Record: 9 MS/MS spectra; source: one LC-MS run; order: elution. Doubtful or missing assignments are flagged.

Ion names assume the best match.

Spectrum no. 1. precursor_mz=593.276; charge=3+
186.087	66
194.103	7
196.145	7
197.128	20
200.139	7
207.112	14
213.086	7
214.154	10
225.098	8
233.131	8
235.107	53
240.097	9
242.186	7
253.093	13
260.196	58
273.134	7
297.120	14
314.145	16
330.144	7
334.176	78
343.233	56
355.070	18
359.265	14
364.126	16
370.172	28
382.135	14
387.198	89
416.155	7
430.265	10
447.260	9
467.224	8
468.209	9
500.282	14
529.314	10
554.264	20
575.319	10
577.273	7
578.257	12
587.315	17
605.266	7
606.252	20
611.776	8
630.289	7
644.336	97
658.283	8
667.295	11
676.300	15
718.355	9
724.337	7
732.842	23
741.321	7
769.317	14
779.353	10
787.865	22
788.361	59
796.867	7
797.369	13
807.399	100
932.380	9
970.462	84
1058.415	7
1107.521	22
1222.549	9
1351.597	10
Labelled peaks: none
Sequence: none found

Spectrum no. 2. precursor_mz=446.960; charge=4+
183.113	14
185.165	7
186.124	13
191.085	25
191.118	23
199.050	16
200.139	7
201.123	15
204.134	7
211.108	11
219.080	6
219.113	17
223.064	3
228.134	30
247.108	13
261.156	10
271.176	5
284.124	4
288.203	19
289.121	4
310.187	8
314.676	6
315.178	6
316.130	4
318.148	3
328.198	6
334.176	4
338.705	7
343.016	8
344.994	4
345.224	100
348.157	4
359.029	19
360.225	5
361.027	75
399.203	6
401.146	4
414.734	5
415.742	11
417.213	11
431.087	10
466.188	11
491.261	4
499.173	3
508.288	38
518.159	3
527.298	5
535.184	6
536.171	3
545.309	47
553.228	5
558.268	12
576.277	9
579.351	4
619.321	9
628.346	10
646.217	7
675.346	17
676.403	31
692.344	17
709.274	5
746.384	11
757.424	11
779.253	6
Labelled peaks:
a2+: 200.139
b2-NH3+: 211.108
b2+: 228.134
y2-NH3+: 271.176
y2+: 288.203
y3-NH3+: 328.198
internal YGI: 334.176
y3+: 345.224
b4+: 466.188
y4-NH3+: 491.261
y4+: 508.288
y5-NH3+: 619.321
b6+: 709.274
Sequence: LNVDENPNTAGQYGIR with an aluminium ion in place of three protons (+23.958 Da); the site is not settled (low, 40%)

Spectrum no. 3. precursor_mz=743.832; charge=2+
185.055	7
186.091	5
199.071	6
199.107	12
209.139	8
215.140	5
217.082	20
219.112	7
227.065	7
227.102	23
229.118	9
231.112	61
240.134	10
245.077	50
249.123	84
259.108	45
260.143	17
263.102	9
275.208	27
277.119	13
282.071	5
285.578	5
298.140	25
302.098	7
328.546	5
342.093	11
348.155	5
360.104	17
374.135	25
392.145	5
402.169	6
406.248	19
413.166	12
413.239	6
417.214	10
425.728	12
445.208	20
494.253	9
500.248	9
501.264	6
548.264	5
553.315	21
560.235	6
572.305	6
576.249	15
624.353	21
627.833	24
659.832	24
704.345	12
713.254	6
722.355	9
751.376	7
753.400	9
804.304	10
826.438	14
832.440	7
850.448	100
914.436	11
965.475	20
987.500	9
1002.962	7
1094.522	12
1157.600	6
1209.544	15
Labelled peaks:
internal PE-CO: 199.107
internal DE-CO: 217.082
internal AF: 219.112
internal DE-H2O: 227.065
internal PE: 227.102
internal DE: 245.077
a2+: 249.123
b2-H2O+: 259.108
internal MK: 260.143
internal FD: 263.102
y2+: 275.208
b2+: 277.119
internal PEA: 298.140
internal DED-H2O: 342.093
internal EAF: 348.155
internal DED: 360.104
b3-H2O+: 374.135
b3+: 392.145
y3+: 406.248
internal DPEA: 413.166
y7-NH3++: 417.214
y7++: 425.728
internal PEAF: 445.208
y4+: 553.315
internal PEAFM: 576.249
y5+: 624.353
internal PEAFMK: 704.345
y6+: 753.400
y7-H2O+: 832.440
y7+: 850.448
y8+: 965.475
y9+: 1094.522
y10+: 1209.544
Sequence: EFDEDPEAFMKK with an M+1 precursor (very high, 99%)
Monoisotopic mass: 1484.6493 Da
Share of listed intensity explained: 69%
Order taken from the database: E1-F2

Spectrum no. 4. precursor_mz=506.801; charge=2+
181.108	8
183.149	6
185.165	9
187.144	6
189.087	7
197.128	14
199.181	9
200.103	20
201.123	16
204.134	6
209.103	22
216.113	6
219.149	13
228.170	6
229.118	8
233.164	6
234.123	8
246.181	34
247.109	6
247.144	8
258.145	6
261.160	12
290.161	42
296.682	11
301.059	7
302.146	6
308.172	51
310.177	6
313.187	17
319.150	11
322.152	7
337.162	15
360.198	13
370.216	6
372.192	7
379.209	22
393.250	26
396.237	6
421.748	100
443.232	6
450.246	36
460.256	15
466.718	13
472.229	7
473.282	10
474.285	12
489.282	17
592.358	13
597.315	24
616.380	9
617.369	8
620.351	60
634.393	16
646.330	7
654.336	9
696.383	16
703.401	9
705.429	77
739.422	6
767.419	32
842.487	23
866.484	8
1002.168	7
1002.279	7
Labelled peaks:
internal HA-CO: 181.108
internal AQ: 200.103
internal HA: 209.103
internal FV-CO: 219.149
y2-H2O+: 228.170
internal IF-CO: 233.164
y2+: 246.181
internal FV: 247.144
internal IF: 261.160
b3-H2O+: 290.161
b3+: 308.172
internal AQI: 313.187
internal HAQ: 337.162
b4+: 379.209
y3+: 393.250
y7++: 421.748
internal LHAQ: 450.246
internal AQIF: 460.256
a6+: 592.358
y5-NH3+: 617.369
b6+: 620.351
y5+: 634.393
y6+: 705.429
a7+: 739.422
b7+: 767.419
y7+: 842.487
b8+: 866.484
Sequence: GLHAQIFVK (very high, 99%)
Monoisotopic mass: 1011.5866 Da
Share of listed intensity explained: 67%
Termini: one end was not made by the enzyme
Order taken from the database: G1-L2, Q5-I6

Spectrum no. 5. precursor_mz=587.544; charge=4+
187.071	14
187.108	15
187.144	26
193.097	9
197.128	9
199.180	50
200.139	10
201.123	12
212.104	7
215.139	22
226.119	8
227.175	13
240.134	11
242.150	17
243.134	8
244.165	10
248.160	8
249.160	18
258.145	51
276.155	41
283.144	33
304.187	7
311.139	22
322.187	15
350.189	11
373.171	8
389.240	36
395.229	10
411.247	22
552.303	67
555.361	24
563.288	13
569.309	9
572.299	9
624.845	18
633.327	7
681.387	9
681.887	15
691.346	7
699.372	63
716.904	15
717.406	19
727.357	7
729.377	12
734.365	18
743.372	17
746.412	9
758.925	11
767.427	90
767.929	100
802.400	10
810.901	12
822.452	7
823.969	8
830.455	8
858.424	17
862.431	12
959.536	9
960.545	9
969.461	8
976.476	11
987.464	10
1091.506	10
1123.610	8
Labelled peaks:
internal PGG: 212.104
b3-H2O+: 240.134
b3+: 258.145
y2+: 276.155
y5++: 350.189
b4+: 373.171
y3+: 389.240
y4+: 552.303
b11-H2O++: 563.288
b11++: 572.299
b19+++: 691.346
y5+: 699.372
b15++: 743.372
b9-H2O+: 822.452
y6+: 862.431
y8+: 976.476
y9+: 1091.506
Sequence: LGSDKKPGGW[+15.9949]TLDGGYFYIEK (very low, 30%) / LGSDKKP[+15.9949]GGWTLDGGYFYIEK (very low, 15%)
The doubt is over which residue is modified.

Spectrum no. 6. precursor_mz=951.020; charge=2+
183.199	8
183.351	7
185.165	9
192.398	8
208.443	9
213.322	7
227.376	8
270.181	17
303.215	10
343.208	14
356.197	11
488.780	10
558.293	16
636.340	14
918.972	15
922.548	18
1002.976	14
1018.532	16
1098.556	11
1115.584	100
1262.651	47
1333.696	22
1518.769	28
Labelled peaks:
b3+: 270.181
y3+: 343.208
y10++: 558.293
y9+: 1018.532
y10-NH3+: 1098.556
y10+: 1115.584
y11+: 1262.651
y12+: 1333.696
y14+: 1518.769
Sequence: VAVIGQAFPYTP[+15.9949]IANPAR (very low, 30%)

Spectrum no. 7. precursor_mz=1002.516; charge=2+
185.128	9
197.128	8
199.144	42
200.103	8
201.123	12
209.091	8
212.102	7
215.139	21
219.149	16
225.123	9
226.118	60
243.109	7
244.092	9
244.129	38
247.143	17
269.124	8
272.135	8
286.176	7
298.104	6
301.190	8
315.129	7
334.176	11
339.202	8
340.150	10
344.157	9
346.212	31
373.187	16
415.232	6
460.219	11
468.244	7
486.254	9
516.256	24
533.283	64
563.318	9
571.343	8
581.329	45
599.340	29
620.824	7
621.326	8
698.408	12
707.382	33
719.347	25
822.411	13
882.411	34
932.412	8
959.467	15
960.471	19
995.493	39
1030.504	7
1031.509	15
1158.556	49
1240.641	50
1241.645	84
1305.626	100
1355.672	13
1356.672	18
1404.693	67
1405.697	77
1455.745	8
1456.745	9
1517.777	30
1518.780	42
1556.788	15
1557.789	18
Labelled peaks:
a2+: 215.139
internal VF-CO: 219.149
b2-H2O+: 225.123
internal DK: 244.129
internal VF: 247.143
y2-NH3+: 272.135
internal LYG: 334.176
b3-H2O+: 340.150
b4-H2O+: 468.244
b4+: 486.254
y4-NH3+: 516.256
y4+: 533.283
a5+: 571.343
b5-H2O+: 581.329
b5+: 599.340
b6+: 698.408
y6+: 719.347
y7+: 882.411
y8+: 995.493
y9+: 1158.556
y10+: 1305.626
y11+: 1404.693
y11+ 13C: 1405.697
y12+: 1517.777
y12+ 13C: 1518.780
Sequence: ELDKLVFYLYGEPFNR with an M+1 precursor (very high, 99%)
Monoisotopic mass: 2002.0200 Da
Share of listed intensity explained: 55%
Order taken from the database: E1-K4, G11-E12, P13-R16

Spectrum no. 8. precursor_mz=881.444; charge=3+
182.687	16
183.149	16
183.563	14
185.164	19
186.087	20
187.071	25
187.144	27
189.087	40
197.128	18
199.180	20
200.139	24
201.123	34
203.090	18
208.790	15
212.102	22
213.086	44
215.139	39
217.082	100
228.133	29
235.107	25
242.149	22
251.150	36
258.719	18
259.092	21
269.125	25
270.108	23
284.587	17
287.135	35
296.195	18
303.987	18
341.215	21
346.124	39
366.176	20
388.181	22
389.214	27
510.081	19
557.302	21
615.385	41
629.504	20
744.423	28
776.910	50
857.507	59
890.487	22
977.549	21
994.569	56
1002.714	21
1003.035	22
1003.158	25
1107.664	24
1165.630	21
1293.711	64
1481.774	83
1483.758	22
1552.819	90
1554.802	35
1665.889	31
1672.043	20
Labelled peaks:
internal GQ: 186.087
internal GE: 187.071
internal TL-CO: 187.144
a2+: 189.087
internal TL-H2O: 197.128
internal TL: 215.139
b2+: 217.082
internal IAG: 242.149
internal LH: 251.150
internal EE: 259.092
internal TGQ-H2O: 269.125
internal TGQ: 287.135
b3+: 346.124
internal TGQT: 388.181
y3+: 389.214
y5+: 615.385
y6+: 744.423
y14++: 776.910
y7+: 857.507
y8-NH3+: 977.549
y8+: 994.569
y11+: 1293.711
y13+: 1481.774
y14+: 1552.819
y15+: 1665.889
Sequence: TDEETGQTLIAGMGELHLEILVDR with an M+2 precursor (high, 95%)
Monoisotopic mass: 2639.3112 Da
Share of listed intensity explained: 59%
Order taken from the database: T1-D2, E4-L9, G12-M13, G14-L16, V22-R24

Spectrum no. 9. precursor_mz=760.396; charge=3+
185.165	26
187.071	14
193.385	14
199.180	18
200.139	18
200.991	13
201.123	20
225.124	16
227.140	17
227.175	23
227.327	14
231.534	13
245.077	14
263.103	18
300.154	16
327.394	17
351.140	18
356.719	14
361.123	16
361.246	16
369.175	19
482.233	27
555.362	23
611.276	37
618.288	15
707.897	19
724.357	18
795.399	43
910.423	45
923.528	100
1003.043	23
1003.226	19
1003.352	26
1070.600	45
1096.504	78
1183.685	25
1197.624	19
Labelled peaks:
internal DA: 187.071
internal DF: 263.103
internal DAI: 300.154
internal PGVD: 369.175
y4+: 482.233
b5+: 555.362
y5+: 611.276
y6+: 724.357
y7+: 795.399
y8+: 910.423
b9+: 923.528
b10+: 1070.600
y9+: 1096.504
b11+: 1183.685
Sequence: RLVVSPGVDFIWDAIEGYSR (high, 90%)
Monoisotopic mass: 2278.1746 Da
Share of listed intensity explained: 55%
Termini: one end was not made by the enzyme
Order taken from the database: R1-S5, P6-D9, G17-R20

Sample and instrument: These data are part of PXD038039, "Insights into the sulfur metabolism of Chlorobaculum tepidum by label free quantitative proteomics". Biological source: Chlorobaculum tepidum TLS. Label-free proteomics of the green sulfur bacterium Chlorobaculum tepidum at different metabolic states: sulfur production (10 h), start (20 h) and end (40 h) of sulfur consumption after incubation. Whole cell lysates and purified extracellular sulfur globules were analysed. Sample conditions: material: whole cell lysate; time: 20 hours post incubation. Digest: trypsin. For these spectra the fragmentation method was HCD.